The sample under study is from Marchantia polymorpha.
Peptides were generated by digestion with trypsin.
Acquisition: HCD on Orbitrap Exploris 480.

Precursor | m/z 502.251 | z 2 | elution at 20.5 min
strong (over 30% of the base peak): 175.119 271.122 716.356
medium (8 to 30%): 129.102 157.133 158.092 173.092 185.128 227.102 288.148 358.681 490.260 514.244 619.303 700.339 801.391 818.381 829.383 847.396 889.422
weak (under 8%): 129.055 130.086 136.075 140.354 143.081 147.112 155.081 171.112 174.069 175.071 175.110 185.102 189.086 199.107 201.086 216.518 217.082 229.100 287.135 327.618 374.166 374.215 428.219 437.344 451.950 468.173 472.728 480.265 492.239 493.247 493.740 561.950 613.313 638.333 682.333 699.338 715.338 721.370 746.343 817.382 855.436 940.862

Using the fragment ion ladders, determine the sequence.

Given a precursor m/z of 502.251 and a charge of 2+, the neutral mass equals 1002.487 Da.

Start at 19.018 (water plus a proton) and follow the y series from the C-terminus:
y1 175.119: +156.101 = R
y 490.260: +315.141 = a mass that would fit E + W
y 619.303: +129.043 = E
y 716.356: +97.053 = P
From the last y ion up to MH+: 287.14 = a mass that would fit M + R, or T + W

b ladder, starting at 1.007 for a proton, read from the N-terminus:
b2 288.148: +287.141 = a mass that would fit M + R, or T + W
b4 514.244: +226.096 = a mass that would fit E + P
b5 613.313: +99.069 = V
b6 700.339: +87.026 = S
b7 829.383: +129.044 = E
Between the last b ion and the whole peptide (MH+ - H2O): 156.10 = R

What the steps support is <gap 287.141>PEVSER; they leave the rest open.

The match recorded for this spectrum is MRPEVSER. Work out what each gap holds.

MR accounts for the 287.141 gap (calc. 287.142).
The whole peptide comes to 1002.492 Da, against 1002.487 measured.

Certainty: confident
Interpreted peaks:
158.092  y1-NH3
175.119  y1
189.086  int. SE-CO
199.107  int. PE-CO
217.082  int. SE
227.102  int. PE
271.122  b2-NH3
287.135  y2-NH3
288.148  b2
358.681  y6++
374.166  y3-NH3
428.219  y7-NH3++
490.260  y4
493.247  parent-H2O++
493.740  parent-NH3++
514.244  b4
613.313  b5
619.303  y5
682.333  b6-H2O
700.339  b6
716.356  y6
801.391  a7
829.383  b7
855.436  y7-NH3